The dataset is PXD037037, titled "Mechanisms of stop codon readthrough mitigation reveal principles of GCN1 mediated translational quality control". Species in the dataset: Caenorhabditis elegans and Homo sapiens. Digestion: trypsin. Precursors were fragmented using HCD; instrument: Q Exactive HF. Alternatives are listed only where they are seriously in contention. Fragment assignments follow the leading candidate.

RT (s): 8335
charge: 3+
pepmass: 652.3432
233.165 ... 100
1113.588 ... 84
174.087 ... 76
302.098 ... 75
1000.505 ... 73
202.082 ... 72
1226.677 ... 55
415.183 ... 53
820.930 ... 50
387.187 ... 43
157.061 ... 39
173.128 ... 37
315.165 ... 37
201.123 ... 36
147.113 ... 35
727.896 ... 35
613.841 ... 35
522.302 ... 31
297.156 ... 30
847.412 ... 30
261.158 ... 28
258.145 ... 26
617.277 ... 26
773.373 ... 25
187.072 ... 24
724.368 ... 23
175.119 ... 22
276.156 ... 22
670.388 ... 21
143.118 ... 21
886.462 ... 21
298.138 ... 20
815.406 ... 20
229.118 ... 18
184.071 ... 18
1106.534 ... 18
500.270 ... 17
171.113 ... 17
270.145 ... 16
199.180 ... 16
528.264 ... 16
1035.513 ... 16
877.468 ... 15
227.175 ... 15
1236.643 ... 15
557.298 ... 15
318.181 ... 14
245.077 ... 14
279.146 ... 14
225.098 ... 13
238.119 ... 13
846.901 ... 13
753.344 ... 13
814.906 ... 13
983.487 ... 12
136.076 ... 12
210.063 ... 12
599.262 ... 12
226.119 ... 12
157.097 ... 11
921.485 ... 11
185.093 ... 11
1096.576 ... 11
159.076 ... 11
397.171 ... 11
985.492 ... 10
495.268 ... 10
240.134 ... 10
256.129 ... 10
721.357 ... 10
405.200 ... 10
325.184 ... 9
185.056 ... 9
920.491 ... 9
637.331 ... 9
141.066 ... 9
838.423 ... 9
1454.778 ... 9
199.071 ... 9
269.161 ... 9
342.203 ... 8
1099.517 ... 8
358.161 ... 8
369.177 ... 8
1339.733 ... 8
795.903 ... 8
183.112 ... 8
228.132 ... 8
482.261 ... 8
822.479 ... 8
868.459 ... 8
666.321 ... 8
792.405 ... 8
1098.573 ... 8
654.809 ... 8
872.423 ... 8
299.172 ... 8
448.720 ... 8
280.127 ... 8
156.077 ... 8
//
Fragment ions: y1+ +K = 147.113, y2+ +E = 276.156, y3+ +E = 405.200, y5+ +PD = 617.277, y6+ +R = 773.373, y6++ = 387.187, y7+ +L = 886.462, y8+ +N = 1000.505, y9+ +L = 1113.588, y9++ = 557.298, y10+ +L = 1226.677, y10++ = 613.841, y11++ +I = 670.388, y12+ +D = 1454.778, y12++ = 727.896, y14++ +GE = 820.930, y15++ +L = 877.468, b2+ +NS = 202.082, b3+ +L = 315.165, y2-H2O+ = 258.145, y5-H2O+ = 599.262, y7-H2O+ = 868.459, y8-NH3+ = 983.487, y9-NH3+ = 1096.576, b2-H2O+ = 184.071, b2-NH3+ = 185.056, b3-H2O+ = 297.156, b3-NH3+ = 298.138, a2+ = 174.087, LG-CO internal = 143.118, GE-CO internal = 159.076, LG internal = 171.113, SL-CO internal = 173.128, SL-H2O internal = 183.112, GE internal = 187.072, IL-CO internal = 199.180, SL internal = 201.123, IL internal = 227.175, LN internal = 228.132, DI internal = 229.118, ED internal = 245.077, GED internal = 302.098, DIL internal = 342.203, EDI internal = 358.161, LGED internal = 415.183
Call: NSLGEDILLNLRPDEEK [0.99]
Modifications: none; Chemical formula: C83H139N23O31; Matched intensity: 62%; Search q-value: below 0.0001; Protein's organism: Caenorhabditis elegans; Observed mass: 1954.008 Da; Residues whose order the peaks leave open: N1-S2, G4-E5, P13-D14